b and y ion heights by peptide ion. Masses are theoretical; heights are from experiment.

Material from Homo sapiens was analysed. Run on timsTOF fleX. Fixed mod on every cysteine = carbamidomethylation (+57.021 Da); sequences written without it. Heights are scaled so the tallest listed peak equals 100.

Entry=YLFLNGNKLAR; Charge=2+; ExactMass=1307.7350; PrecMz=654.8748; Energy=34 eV
# Ion m/z,abundance,assignment
424.223,44,b3
487.335,26,y4
651.350,8,b5
658.399,27,y6
772.442,100,y7
885.526,61,y8
1032.595,41,y9

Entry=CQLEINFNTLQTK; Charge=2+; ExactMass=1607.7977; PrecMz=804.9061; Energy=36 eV
# Ion m/z,abundance,assignment
531.223,61,b4
644.307,100,b5
704.394,80,y6
758.350,60,b6
851.462,36,y7
965.505,28,y8
1078.589,22,y9
1120.509,12,b9
1320.716,75,y11

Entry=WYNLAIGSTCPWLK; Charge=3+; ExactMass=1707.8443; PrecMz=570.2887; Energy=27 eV
# Ion m/z,abundance,assignment
350.150,63,b2
446.276,49,y3
464.193,100,b3
531.276,82,y9++
543.329,50,y4
577.277,85,b4
648.314,55,b5
680.358,66,y12++
703.360,54,y5
761.398,71,b6
804.407,53,y6
818.420,43,b7
948.461,81,y8
1061.545,12,y9
1132.582,24,y10

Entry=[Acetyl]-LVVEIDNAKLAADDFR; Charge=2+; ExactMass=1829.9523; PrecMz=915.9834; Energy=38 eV
# Ion m/z,abundance,assignment
322.187,68,y2
437.214,45,y3
552.241,74,y4
623.278,94,y5
694.315,68,y6
807.400,82,y7
1024.567,52,b9
1137.651,28,b10
1208.688,63,b11
1235.601,61,y11
1279.726,68,b12
1348.686,45,y12
1394.753,100,b13
1509.780,11,b14

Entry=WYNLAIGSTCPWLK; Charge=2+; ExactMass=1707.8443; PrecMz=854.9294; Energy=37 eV
# Ion m/z,abundance,assignment
260.197,3,y2
350.150,16,b2
446.276,2,y3
464.193,42,b3
543.329,20,y4
577.277,22,b4
648.314,44,b5
703.360,20,y5
761.398,46,b6
804.407,13,y6
818.420,12,b7
891.439,23,y7
905.452,4,b8
948.461,100,y8
1006.499,3,b9
1061.545,37,y9
1132.582,35,y10
1166.530,4,b10
1245.666,7,y11
1263.583,3,b11
1359.709,11,y12
1449.662,2,b12
1522.772,1,y13
1562.746,3,b13

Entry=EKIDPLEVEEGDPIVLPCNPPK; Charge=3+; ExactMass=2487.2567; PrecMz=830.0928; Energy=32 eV
# Ion m/z,abundance,assignment
341.218,47,y3
356.676,100,y6++
371.229,42,b3
486.256,55,b4
567.821,61,y10++
625.334,47,y11++
677.822,22,b12++
712.345,70,y6
718.366,47,y13++
726.349,43,b13++
782.887,50,y14++
782.891,54,b14++
825.429,23,y7
825.435,32,b7
832.422,64,y15++
832.425,61,b15++
888.967,73,b16++
924.497,42,y8
924.504,99,b8
1002.011,58,y18++
1074.530,46,b19++
1134.634,40,y10
1182.589,33,b10
1239.610,15,b11
1354.637,30,b12
1435.725,21,y13

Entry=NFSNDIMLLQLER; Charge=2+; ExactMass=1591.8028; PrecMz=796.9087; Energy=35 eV
# Ion m/z,abundance,assignment
262.119,32,b2
304.162,56,y2
349.151,35,b3
417.246,37,y3
545.304,82,y4
578.221,40,b5
658.388,9,y5
691.305,100,b6
771.472,37,y6
822.345,30,b7
902.513,34,y7
935.429,80,b8
1015.597,51,y8
1048.513,46,b9
1130.624,37,y9
1244.667,28,y10
1331.699,6,y11
1418.698,26,b12

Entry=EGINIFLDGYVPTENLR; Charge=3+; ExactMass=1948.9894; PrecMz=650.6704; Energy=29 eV
# Ion m/z,abundance,assignment
300.155,57,b3
365.198,34,y6++
402.246,5,y3
414.198,8,b4
414.732,30,y7++
527.282,68,b5
531.289,32,y4
632.336,22,y5
674.351,36,b6
712.364,17,y12++
729.389,100,y6
787.435,32,b7
828.457,13,y7
902.462,24,b8
959.483,15,b9
991.521,15,y8
1122.547,11,b10
1163.569,19,y10
1221.615,16,b11